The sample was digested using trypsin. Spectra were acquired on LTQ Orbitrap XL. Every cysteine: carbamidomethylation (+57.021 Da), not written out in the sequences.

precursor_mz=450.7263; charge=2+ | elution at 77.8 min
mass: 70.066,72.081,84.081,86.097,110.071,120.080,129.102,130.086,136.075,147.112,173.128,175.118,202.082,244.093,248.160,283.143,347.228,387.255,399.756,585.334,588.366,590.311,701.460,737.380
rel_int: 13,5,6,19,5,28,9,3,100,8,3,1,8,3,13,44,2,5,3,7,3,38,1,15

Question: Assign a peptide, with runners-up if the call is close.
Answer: {"YFGADVTK": "firm"}

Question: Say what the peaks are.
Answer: 136.08 [immonium Y], 283.14 [a2], 590.31 [y6], 120.08 [immonium F], 737.38 [y7], 248.16 [y2], 129.10 [y1-H2O], 147.11 [y1], 84.08 [immonium K-NH3], 72.08 [immonium V], 244.09 [int GAD], 130.09 [y1-NH3], 347.23 [y3]

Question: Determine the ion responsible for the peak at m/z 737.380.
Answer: Peak m/z 737.380 -> y7: the last 7 residues (FGADVTK), charge 1+.

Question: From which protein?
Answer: Periplasmic cystine-binding protein (fliY, Q88RA6), residues 257 to 264.

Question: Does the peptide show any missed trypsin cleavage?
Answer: The peptide contains none.